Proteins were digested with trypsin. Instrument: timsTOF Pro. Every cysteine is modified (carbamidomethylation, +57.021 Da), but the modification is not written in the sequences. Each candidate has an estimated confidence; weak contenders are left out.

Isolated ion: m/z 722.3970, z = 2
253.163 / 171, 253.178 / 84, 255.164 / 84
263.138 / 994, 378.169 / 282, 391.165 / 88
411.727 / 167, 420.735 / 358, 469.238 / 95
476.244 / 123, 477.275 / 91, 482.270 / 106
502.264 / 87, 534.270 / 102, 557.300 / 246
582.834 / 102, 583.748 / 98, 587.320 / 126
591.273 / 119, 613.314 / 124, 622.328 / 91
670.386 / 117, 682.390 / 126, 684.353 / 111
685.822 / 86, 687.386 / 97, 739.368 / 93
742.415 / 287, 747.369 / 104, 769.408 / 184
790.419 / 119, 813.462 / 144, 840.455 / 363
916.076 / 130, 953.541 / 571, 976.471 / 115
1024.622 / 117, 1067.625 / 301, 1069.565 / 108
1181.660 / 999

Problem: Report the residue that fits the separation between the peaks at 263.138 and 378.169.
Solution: The spacing of 115.031 matches aspartate (D), whose residue mass is 115.027.

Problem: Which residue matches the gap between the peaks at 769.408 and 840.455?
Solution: Delta = 71.047; match: alanine (A) (residue mass 71.037).

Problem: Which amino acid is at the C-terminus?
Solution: The residue is phenylalanine (F).

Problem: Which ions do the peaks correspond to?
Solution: 263.138 y2 +PF, 378.169 y3 +D, 482.270 b4, 682.390 b6 +LS, 769.408 b7 +S, 840.455 b8 +A, 420.735 b8^2, 953.541 b9 +I, 477.275 b9^2, 1181.660 b11 +ID, 253.163 b2-NH3, 411.727 b8-H2O^2

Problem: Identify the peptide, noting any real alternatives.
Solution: LRPDLSSAIIDPF
Confidence in the match: 99%

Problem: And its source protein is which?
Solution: Glutamine synthetase (glnA, A0A0H3C9D7), residues 69 to 81.

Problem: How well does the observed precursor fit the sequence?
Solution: Against the calculated m/z of 722.3957, the error is +1.7 ppm.